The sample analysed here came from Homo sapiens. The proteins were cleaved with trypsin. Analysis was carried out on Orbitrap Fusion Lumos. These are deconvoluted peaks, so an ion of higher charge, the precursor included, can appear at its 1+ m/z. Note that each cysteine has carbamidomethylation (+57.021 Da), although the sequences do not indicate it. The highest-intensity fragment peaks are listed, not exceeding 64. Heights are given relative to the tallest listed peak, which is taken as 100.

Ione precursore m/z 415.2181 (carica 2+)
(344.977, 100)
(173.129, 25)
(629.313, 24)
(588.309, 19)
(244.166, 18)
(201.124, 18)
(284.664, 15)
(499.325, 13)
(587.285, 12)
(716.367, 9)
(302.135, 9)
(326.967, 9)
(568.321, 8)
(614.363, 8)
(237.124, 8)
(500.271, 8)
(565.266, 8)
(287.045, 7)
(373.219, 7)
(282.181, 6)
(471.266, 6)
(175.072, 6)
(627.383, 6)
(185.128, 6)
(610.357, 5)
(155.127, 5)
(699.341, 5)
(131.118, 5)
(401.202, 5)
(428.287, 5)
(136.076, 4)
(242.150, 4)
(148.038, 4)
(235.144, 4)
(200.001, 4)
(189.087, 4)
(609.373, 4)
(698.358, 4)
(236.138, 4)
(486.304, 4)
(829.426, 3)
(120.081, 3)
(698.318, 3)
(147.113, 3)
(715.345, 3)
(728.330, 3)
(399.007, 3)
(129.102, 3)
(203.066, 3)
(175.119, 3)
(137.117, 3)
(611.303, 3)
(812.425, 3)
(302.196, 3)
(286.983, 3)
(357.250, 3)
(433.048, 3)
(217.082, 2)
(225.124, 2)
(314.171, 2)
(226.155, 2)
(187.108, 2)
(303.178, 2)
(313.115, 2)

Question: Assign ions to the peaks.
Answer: y1 (185.128) | y2 (314.171) | y3 (401.202) | y4 (500.271) | y5 (629.313) | b2 (201.124) | y5-H2O (611.303) | a2 (173.129) | p (829.426)

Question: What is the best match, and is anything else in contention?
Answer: SLEVSER[+10.0083]
Estimated confidence: 98%
Alternatives: none close

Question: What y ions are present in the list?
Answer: y1, y2, y3, y4 and y5.

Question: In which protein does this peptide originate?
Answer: cAMP-dependent protein kinase type II-alpha regulatory subunit (PRKAR2A, P13861), residues 264 to 270; it is shared, with other genes numbering 1.

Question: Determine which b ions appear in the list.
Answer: b2.